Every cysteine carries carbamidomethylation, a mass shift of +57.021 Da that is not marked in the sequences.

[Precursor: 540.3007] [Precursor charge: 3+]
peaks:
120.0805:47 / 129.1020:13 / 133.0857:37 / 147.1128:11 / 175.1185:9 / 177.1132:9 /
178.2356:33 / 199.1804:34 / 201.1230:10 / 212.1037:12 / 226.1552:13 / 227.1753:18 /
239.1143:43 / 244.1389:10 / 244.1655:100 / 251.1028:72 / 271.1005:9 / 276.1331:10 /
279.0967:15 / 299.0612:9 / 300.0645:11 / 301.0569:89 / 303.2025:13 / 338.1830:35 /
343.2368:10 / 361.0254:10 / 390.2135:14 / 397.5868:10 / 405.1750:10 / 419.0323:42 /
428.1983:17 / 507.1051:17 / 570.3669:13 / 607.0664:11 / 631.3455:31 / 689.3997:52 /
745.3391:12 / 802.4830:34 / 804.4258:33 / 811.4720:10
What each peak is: 120.0805 Imm-F; 129.1020 y1-H2O; 147.1128 y1; 199.1804 a2; 226.1552 y2-H2O; 227.1753 b2; 244.1655 y2; 343.2368 y3; 405.1750 int(FQE); 570.3669 y5; 631.3455 b5; 804.4258 y7; 811.4720 y8-CH4SO
Possible sequences: {"LLFQELASM(+15.99)NIVPK": "firm, 99%"}
PTMs: oxidation on M9 | Formula: C74H123N17O21S | Calculated monoisotopic mass: 1617.8800 Da | Mass error: +0.2 ppm | Matched intensity: 35% | Bond coverage: 7 of 13 | Observed mass: 1617.880 Da | Order not fixed by the main ion series: F3-E5, L6-A7, S8-M9, N10-I11

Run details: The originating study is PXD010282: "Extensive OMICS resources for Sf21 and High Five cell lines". The study covers Spodoptera frugiperda and Trichoplusia ni. Experimental condition: strain: High Five; material: cells; extract: tryptic peptides, high pH reversed-phase prefractionated; method: MaxQuant Andromeda peak list, HCD FTMS. The digesting enzyme was trypsin. These are deconvoluted peaks, so an ion of higher charge, the precursor included, can appear at its 1+ m/z.